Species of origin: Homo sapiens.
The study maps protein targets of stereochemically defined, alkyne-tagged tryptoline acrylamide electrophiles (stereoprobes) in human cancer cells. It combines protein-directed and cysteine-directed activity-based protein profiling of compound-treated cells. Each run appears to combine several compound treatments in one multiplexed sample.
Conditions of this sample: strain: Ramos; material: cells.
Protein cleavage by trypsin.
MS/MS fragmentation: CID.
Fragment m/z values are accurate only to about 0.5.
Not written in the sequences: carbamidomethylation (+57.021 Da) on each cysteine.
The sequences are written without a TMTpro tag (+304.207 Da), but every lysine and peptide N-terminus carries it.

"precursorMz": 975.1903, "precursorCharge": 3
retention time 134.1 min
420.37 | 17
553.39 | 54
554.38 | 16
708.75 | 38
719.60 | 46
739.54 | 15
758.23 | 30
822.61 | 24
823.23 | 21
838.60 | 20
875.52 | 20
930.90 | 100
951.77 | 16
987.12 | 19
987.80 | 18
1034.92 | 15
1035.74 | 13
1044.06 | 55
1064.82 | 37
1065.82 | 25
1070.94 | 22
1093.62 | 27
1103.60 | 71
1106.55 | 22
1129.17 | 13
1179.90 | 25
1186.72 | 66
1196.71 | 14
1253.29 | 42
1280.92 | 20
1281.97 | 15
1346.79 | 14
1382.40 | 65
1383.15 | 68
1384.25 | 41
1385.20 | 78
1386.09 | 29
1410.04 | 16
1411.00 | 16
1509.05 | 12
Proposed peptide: DIADTYKVETDIIVADFSSGR
Conf.: 0.99
Mods: only the fixed ones
Elemental formula: C117[13C]14H209N27[15N]4O43
Theoretical neutral mass: 2922.5472 Da
Precursor error: +0.7 ppm
Explained intensity: 51%
Backbone bonds with an ion: 12 of 20
Source protein: Inactive hydroxysteroid dehydrogenase-like protein 1 (HSDL1, Q3SXM5)
Protein positions: 110-130
Organism: Homo sapiens
Marked peaks: y5 = 553.39; y7 = 739.54; y8 = 838.60; y9 = 951.77; y10 = 1064.82; y11 = 1179.90; y12 = 1280.92; y13 = 1410.04; y14 = 1509.05; b1 = 420.37; b4 = 719.60; b7++ = 708.75; b8++ = 758.23; b9++ = 822.61; b11++ = 930.90; b12++ = 987.12; b13++ = 1044.06; b19++ = 1346.79; b13-H2O++ = 1034.92; y5 13C = 554.38; y10 13C = 1065.82; y12 13C = 1281.97; y13 13C = 1411.00